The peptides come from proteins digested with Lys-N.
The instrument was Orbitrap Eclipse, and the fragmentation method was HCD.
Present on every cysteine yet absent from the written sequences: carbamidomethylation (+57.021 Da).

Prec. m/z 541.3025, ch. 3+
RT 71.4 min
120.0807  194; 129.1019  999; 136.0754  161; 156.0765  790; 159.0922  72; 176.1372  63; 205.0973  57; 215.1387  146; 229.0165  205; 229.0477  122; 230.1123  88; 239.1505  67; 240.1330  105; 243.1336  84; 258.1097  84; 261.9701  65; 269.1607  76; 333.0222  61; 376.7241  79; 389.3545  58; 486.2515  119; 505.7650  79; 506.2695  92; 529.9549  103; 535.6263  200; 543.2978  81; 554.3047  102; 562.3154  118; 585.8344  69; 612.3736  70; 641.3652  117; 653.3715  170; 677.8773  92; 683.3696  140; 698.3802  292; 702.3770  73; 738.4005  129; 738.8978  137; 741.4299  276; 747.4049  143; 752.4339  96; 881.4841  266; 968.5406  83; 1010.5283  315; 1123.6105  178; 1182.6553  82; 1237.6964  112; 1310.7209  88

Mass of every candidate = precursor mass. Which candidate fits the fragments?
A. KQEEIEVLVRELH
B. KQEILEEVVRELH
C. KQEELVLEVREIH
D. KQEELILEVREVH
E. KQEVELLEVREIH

The answer is B. Matches (b and y ions) = 6 for A, 14 for B, 6 for C, 4 for D and 6 for E.

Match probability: 99%
Fragment matches: 156.0765 = y1 | 269.1607 = y2 | 554.3047 = y4 | 653.3715 = y5 | 752.4339 = y6 | 376.7241 = y6 2+ | 881.4841 = y7 | 1010.5283 = y8 | 505.7650 = y8 2+ | 1123.6105 = y9 | 562.3154 = y9 2+ | 683.3696 = y11 2+ | 747.4049 = y12 2+ | 612.3736 = b5 | 738.4005 = y12-H2O 2+ | 738.8978 = y12-NH3 2+ | 239.1505 = b2-H2O | 240.1330 = b2-NH3 | 120.0807 = b2-H2O 2+ | 535.6263 = parent-NH3 3+ | 215.1387 = internal-EI-CO | 230.1123 = internal-QE-CO | 243.1336 = internal-EI | 258.1097 = internal-QE | 506.2695 = y8 2+ 13C